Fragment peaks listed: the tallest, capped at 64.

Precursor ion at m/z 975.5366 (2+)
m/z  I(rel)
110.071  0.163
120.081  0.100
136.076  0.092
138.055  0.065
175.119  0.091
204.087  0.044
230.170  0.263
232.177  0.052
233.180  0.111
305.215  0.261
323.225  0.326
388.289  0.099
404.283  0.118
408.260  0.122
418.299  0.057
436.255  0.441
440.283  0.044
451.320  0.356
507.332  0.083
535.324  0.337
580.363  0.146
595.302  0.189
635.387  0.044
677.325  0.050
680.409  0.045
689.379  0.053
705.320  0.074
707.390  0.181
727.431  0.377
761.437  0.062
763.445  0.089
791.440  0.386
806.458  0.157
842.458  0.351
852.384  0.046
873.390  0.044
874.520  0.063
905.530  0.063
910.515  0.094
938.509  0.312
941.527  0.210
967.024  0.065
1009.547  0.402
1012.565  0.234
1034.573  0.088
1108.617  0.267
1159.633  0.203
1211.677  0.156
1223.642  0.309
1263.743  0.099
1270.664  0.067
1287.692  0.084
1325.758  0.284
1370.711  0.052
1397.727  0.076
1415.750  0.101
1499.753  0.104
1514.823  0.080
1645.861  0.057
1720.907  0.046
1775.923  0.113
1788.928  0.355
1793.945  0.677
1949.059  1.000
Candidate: [+304.2071]-MVQQFAVDFEK[+304.2071] [0.99]
PTMs: a TMTpro tag on the N-terminus and a TMTpro tag on K11; Formula: C77[13C]14H142N16[15N]4O24S; Precursor error: +0.5 ppm; Share of listed intensity explained: 51%; Bond coverage: 10 of 10; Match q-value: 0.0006
Peak annotations:
| m/z | ion |
|---|---|
| 120.081 | Imm-F |
| 305.215 | intact tag |
| 408.260 | a1+ |
| 436.255 | b1+ |
| 451.320 | y1+ |
| 507.332 | a2+ |
| 535.324 | b2+ |
| 580.363 | y2+ |
| 635.387 | a3+ |
| 727.431 | y3+ |
| 763.445 | a4+ |
| 791.440 | b4+ |
| 842.458 | y4+ |
| 910.515 | a5+ |
| 938.509 | b5+ |
| 941.527 | y5+ |
| 967.024 | p-NH3++ |
| 1009.547 | b6+ |
| 1012.565 | y6+ |
| 1108.617 | b7+ |
| 1159.633 | y7+ |
| 1223.642 | b8+ |
| 1270.664 | y8-NH3+ |
| 1287.692 | y8+ |
| 1370.711 | b9+ |
| 1397.727 | y9-H2O+ |
| 1415.750 | y9+ |
| 1499.753 | b10+ |
| 1514.823 | y10+ |

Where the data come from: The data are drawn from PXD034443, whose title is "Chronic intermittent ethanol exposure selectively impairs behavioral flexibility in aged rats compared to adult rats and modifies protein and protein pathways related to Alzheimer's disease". The sample analysed here came from Rattus norvegicus. Conditions of this sample: material: hippocampus; time: young adult (8 weeks old at start); tmt mix: ethanol gavage and water gavage rats; fraction: 7. Cleavage enzyme: trypsin. Recorded on Q Exactive HF.